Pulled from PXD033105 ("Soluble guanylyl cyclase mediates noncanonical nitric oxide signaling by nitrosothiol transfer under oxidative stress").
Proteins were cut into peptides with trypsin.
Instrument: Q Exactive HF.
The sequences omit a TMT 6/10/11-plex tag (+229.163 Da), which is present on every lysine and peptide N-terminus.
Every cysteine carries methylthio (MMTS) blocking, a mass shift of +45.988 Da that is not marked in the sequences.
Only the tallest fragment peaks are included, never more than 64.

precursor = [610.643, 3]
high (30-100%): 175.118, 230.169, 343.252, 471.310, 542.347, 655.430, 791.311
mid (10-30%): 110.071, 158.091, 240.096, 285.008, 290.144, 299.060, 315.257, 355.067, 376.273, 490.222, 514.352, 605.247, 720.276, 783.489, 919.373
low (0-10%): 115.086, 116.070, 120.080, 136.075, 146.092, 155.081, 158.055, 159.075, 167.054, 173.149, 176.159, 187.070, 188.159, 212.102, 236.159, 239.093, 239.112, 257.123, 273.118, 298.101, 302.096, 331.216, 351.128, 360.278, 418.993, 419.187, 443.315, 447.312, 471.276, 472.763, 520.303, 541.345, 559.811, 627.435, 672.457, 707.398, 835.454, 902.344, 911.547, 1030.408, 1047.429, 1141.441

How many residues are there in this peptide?
Its length is 14 residues.

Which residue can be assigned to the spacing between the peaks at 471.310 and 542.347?
Gap: 71.037 | Match: alanine (A) | Residue mass: 71.037

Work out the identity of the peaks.
ion	m/z
y1	175.118
y2	290.144
y3	419.187
y4	490.222
y5	605.247
y6	720.276
y7	791.311
y8	919.373
y9	1047.429
b1	343.252
b2	471.310
b3	542.347
b4	655.430
b5	783.489
b6	911.547
y1-NH3	158.091
y2-NH3	273.118
y8-NH3	902.344
y9-NH3	1030.408
a1	315.257
a2	443.315
a3	514.352
a4	627.435
internal AD-CO	159.075
internal AD	187.070
internal QQ	257.123
internal ADD	302.096
intact tag	230.169

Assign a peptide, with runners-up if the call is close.
1. IQALQQQADDAEDR	99%

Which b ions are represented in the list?
b1, b2, b3, b4, b5 and b6.

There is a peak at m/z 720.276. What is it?
The peak at m/z 720.276 is y6: the last 6 residues (DDAEDR), charge 1+.